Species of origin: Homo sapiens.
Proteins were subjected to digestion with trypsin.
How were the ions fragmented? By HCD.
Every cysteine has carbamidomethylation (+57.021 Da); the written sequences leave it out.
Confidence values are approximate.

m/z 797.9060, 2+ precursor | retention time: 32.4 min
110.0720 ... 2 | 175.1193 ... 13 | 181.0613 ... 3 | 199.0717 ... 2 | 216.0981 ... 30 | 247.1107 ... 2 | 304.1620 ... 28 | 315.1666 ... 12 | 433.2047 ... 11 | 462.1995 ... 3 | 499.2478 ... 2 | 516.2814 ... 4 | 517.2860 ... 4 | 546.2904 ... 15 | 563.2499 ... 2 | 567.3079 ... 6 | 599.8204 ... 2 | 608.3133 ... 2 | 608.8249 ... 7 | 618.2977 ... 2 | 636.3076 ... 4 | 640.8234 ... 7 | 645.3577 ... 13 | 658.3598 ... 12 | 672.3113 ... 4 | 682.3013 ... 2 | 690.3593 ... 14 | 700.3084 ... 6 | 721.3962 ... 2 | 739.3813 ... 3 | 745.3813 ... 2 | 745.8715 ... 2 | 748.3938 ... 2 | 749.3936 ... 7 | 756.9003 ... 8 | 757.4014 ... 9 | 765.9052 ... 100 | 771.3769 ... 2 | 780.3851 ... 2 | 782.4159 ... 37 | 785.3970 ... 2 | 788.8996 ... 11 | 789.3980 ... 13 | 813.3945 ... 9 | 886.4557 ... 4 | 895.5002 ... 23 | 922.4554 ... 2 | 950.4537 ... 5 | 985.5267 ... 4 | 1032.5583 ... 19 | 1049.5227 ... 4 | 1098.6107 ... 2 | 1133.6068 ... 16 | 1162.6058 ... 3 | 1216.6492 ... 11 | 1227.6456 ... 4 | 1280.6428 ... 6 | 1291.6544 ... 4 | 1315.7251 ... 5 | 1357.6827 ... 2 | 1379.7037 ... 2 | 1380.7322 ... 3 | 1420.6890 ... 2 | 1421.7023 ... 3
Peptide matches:
* SQVM[+15.9949]THLHVIEER, 0.99
Mods: oxidation on M4 | Formula: C67H111N21O22S | Error: +2.6 ppm | Intensity explained: 90% | Bond coverage: 11 of 12 | Source protein: Amyloid beta precursor like protein 2 (APLP2, Q06481) | Taxon: Homo sapiens
Fragment annotation:
110.07	imm(H)
175.12	y1
199.07	b2-17
216.10	b2
247.11	internal VM[+15.9949]
304.16	y2
315.17	b3
433.20	y3
462.20	b4
499.25	b5-64
546.29	y4
563.25	b5
567.31	y9^2
608.82	y10-64^2
636.31	b6-64
640.82	y10^2
645.36	y5
658.36	y11-64^2
672.31	a6
682.30	b6-18
690.36	y11^2
700.31	b6
745.38	y12-18^2
745.87	y12-17^2
749.39	b7-64
765.91	precursor-64^2
782.42	y6
785.40	a7
788.90	precursor-18^2
789.40	precursor-17^2
813.39	b7
886.46	b8-64
895.50	y7
922.46	a8
950.45	b8
985.53	b9-64
1032.56	y8
1049.52	b9
1098.61	b10-64
1133.61	y9
1162.61	b10
1216.65	y10-64
1227.65	b11-64
1280.64	y10
1291.65	b11
1379.70	y11
1420.69	b12
1421.70	b12+i